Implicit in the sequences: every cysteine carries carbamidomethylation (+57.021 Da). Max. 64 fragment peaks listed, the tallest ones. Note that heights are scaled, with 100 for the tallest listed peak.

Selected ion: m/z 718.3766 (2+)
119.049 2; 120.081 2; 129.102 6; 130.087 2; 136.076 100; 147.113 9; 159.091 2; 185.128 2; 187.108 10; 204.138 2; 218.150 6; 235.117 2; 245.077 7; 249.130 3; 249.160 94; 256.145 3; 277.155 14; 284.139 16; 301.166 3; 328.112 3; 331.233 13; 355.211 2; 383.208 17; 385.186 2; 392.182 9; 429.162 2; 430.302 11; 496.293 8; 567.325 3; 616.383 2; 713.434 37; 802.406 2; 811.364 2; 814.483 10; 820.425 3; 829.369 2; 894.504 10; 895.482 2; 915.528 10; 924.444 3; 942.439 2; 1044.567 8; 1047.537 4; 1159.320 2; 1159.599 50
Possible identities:
1) YIDETTPWVLAK (confident, 99%)
Elemental formula: C68H102N14O20
Precursor error: -0.6 ppm
Share of listed intensity explained: 87%
Bonds covered: 10 of 11
Source protein: Methionine--tRNA ligase (metG, A0AAX1K2M5)
Residues: 436-447
Protein's organism: Streptococcus mutans
Residues whose order the peaks leave open: Y1-I2
What each peak is: y1-H2O 129.102 | y1-NH3 130.087 | Imm-Y 136.076 | y1 147.113 | Imm-W 159.091 | int. LA 185.128 | y2 218.150 | int. DE 245.077 | a2 249.160 | int. PW-CO 256.145 | b2 277.155 | int. PW 284.139 | y3 331.233 | int. PWV 383.208 | int. TPW 385.186 | b3 392.182 | y4 430.302 | int. PWVL 496.293 | int. PWVLA 567.325 | y5 616.383 | y6 713.434 | y7 814.483 | y8 915.528 | y9 1044.567 | y10 1159.599

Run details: Sample origin: Streptococcus mutans serotype C. Recorded for this sample: material: cytoplasmic membrane; medium: Terleckyj defined medium; genotype: sfp deletion. Digestion enzyme: trypsin. Mass spectrometer used: Q Exactive HF.